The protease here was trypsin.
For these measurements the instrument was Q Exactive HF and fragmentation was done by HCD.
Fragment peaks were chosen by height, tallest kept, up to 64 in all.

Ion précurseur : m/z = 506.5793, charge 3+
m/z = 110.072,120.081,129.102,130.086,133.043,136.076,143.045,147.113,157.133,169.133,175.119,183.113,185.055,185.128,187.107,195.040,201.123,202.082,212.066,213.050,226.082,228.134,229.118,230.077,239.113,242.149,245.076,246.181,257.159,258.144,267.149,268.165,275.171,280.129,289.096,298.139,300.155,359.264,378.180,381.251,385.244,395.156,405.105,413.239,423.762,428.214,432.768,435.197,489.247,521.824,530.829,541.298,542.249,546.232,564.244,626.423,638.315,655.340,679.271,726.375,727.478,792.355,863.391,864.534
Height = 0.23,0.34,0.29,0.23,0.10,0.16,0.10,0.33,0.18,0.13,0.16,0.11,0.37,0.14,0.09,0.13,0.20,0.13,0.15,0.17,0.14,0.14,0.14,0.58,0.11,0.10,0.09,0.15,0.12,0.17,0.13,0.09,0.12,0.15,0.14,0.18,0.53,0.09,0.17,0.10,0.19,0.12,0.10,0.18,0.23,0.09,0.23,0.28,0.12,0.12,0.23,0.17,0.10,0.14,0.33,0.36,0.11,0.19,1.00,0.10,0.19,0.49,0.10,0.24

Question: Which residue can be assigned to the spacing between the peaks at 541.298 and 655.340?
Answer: Taking the difference yields 114.042, in agreement with asparagine (N), residue mass 114.043.

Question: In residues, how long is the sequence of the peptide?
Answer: Length: 13 residues.

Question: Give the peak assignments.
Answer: [(147.113, "y1 +K"), (275.171, "y2 +Q"), (435.197, "y3 +C[Carbamidomethyl]"), (564.244, "y4 +E"), (679.271, "y5 +D"), (792.355, "y6 +L"), (863.391, "y7 +A"), (185.128, "b2 +IA"), (300.155, "b3 +D"), (413.239, "b4 +L"), (541.298, "b5 +Q"), (655.340, "b6 +N"), (726.375, "b7 +A"), (129.102, "y1-H2O"), (130.086, "y1-NH3"), (257.159, "y2-H2O"), (258.144, "y2-NH3"), (546.232, "y4-H2O"), (638.315, "b6-NH3"), (157.133, "a2"), (385.244, "a4"), (405.105, "DEC[Carbamidomethyl] internal"), (428.214, "ADLQ internal"), (133.043, "imm(C(cam))")]

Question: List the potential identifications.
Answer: IADLQNALDEC[Carbamidomethyl]QK
Estimated confidence: secure, 99%
Also possible: n/a

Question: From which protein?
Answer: Putative immunoreactive 43 kDa antigen PG32 (PBR_2501, D8DZE1), residues 249 to 261.

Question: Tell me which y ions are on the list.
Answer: y1, y2, y3, y4, y5, y6 and y7.

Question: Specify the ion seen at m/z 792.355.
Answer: At m/z 792.355 the ion is y6, which denotes the last 6 residues (LDECQK), charge 1+.

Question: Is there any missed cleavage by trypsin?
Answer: There are none.